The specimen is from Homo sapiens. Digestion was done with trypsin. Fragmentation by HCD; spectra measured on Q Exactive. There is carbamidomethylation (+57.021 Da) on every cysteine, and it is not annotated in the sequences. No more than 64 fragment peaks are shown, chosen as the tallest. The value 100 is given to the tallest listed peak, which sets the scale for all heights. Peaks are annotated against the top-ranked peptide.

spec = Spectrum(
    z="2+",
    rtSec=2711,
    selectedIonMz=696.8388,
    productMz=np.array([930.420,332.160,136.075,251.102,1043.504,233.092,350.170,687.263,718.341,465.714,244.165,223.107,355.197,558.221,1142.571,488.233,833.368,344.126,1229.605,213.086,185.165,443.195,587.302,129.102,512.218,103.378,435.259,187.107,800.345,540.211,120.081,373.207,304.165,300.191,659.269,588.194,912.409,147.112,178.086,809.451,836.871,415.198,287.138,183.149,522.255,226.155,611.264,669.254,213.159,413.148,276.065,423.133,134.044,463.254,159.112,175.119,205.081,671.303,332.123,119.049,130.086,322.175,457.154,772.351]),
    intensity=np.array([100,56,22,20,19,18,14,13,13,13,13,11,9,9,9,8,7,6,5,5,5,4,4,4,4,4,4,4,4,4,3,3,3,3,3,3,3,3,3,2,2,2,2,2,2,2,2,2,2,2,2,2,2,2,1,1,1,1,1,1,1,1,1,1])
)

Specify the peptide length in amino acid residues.
It contains 12 residues.

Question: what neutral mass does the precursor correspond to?
1391.663 Da, which is the difference m/z − 1.00728 multiplied by 2.

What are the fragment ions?
930.420: y8+, 332.160: b3-H2O+, 136.075: imm(Y), 251.102: b2+, 1043.504: y9+, 233.092: b2-H2O+, 350.170: b3+, 687.263: internal-PDMVDE, 718.341: y6+, 465.714: y8++, 244.165: y2+, 223.107: a2+, 355.197: y3-H2O+, 558.221: internal-PDMVD, 1142.571: y10+, 488.233: y4+, 833.368: y7+, 344.126: internal-PDM, 1229.605: y11+, 213.086: internal-PD, 185.165: internal-VL-CO, 443.195: internal-PDMV, 587.302: y5+, 129.102: y1-H2O+, 435.259: a4+, 187.107: internal-SV, 373.207: y3+, 300.191: internal-SVL, 912.409: y8-H2O+, 147.112: y1+, 522.255: y9++, 226.155: y2-H2O+, 213.159: internal-VL, 463.254: b4+, 159.112: internal-SV-CO, 130.086: y1-NH3+, 322.175: a3+

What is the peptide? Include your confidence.
YSVLPDMVDEPK [99%]

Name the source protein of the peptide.
Cardiomyopathy-associated protein 5 (CMYA5, Q8N3K9), residues 1240 to 1251.

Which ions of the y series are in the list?
y1, y2, y3, y4, y5, y6, y7, y8, y9, y10 and y11.